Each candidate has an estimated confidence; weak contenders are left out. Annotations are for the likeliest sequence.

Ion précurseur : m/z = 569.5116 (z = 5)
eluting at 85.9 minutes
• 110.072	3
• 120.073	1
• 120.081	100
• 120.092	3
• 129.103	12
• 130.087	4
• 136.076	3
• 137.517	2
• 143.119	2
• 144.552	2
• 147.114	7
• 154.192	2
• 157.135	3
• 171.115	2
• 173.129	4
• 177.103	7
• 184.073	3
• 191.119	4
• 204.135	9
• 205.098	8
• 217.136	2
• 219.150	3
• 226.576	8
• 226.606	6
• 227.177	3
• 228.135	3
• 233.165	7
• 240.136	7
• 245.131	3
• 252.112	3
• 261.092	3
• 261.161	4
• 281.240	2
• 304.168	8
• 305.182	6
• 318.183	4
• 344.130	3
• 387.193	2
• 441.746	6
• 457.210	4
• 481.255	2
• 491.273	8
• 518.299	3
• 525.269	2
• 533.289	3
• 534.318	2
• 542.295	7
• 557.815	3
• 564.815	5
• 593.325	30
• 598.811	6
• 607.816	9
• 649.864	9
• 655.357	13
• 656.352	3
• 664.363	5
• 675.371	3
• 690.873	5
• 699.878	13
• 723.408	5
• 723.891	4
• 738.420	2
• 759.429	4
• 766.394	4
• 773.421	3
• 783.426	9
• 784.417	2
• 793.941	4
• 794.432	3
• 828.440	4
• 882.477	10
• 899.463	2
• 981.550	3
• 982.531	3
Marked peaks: 120.081: imm. F, 593.325: y11²⁺, 655.357: y6, 699.878: b13²⁺, 129.103: y1-H2O, 882.477: y8, 204.135: y2, 783.426: y7, 607.816: b11²⁺, 649.864: y12²⁺, 491.273: y9²⁺, 205.098: int GF, 304.168: int GFV, 147.114: y1, 233.165: int FL-CO, 177.103: int GF-CO, 240.136: b2-H2O, 542.295: b10²⁺, 305.182: y3, 598.811: b11-H2O²⁺, 441.746: y8²⁺, 690.873: b13-H2O²⁺, 564.815: y10²⁺, 664.363: b12²⁺, 723.408: y13²⁺, 261.161: int FL, 766.394: y7-NH3, 130.087: y1-NH3, 318.183: int FLG, 773.421: b14²⁺, 533.289: b10-H2O²⁺, 518.299: y5, 110.072: imm. H, 981.550: y9, 252.112: int HN, 245.131: int ML, 228.135: int VQ, 899.463: b8, 387.193: b3, 171.115: int LG, 143.119: int LG-CO, 217.136: int ML-CO
Possible sequences:
1. EKELAN(deam)GRLAMLAFLGFVVQHNVTGK (fairly high)
Elemental formula: C128H207N35O36S | Calculated monoisotopic mass: 2842.5164 Da | Precursor mass error: +1.8 ppm | Neutral mass: 2842.522 Da

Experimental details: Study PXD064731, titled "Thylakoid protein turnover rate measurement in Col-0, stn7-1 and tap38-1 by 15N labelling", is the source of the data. Sampled organism(s): Arabidopsis thaliana. Experimental condition: strain: Col-0; genotype: wild type; treatment: 15N metabolic labelling. Peptides were generated by digestion with trypsin. MS instrument: Orbitrap Exploris 240 | fragmentation: HCD.